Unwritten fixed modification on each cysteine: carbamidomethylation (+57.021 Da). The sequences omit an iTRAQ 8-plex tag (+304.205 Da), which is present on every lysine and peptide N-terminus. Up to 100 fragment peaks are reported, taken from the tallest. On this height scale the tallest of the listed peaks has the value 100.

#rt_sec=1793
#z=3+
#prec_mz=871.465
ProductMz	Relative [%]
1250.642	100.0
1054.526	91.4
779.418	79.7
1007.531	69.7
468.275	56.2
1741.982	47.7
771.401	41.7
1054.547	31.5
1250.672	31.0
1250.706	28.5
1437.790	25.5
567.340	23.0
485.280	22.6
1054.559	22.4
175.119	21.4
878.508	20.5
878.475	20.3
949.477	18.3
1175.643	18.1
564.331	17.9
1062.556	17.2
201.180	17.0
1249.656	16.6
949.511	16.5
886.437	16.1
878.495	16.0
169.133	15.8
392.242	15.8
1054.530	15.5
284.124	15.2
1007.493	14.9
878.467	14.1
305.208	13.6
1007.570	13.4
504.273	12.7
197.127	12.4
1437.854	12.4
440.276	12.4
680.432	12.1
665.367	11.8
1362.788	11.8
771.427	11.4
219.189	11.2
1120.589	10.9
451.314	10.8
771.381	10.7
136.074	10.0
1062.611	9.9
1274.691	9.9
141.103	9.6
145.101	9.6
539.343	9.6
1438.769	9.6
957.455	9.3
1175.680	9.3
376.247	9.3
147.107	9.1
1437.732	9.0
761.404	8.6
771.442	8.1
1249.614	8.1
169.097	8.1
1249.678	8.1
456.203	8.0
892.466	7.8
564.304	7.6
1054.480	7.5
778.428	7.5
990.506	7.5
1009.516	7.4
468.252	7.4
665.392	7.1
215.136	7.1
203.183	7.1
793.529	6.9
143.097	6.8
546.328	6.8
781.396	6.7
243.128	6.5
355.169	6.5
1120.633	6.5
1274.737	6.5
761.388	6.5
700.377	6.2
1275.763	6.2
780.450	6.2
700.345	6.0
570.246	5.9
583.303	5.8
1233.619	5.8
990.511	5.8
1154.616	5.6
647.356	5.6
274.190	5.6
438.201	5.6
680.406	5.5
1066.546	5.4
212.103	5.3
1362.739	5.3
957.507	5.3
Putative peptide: STATNVEIELPVPADATNPNVR (confident, 99%)
Modifications: only the fixed ones
Bonds covered: 16 of 21
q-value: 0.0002
Order not shown by the fragments: T2-A3, P11-V12, P13-A14, T17-N18, P19-N20
Assigned peaks: 175.119 -> y1, 274.190 -> y2, 284.124 -> PAD internal, 392.242 -> b1, 468.252 -> y4-NH3, 485.280 -> y4, 546.328 -> b3-H2O, 564.331 -> b3, 647.356 -> b4-H2O, 665.367 -> b4, 700.377 -> y6, 761.404 -> b5-H2O, 771.401 -> y7, 779.418 -> b5, 878.495 -> b6, 886.437 -> y8, 990.506 -> b7-NH3, 1007.531 -> b7, 1054.530 -> y10, 1120.633 -> b8, 1233.619 -> y12-NH3, 1249.656 -> b9, 1250.642 -> y12, 1362.739 -> b10

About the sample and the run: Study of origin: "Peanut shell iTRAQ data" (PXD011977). Sample: Arachis hypogaea. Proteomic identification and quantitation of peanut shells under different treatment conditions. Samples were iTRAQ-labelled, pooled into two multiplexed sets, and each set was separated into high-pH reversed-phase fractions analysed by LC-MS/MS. The sample: run type: fraction series; material: shell; extract: high-pH reversed-phase peptide fraction; itraq channels: mixed treatment conditions. Protease used: trypsin. Spectra from TripleTOF 5600.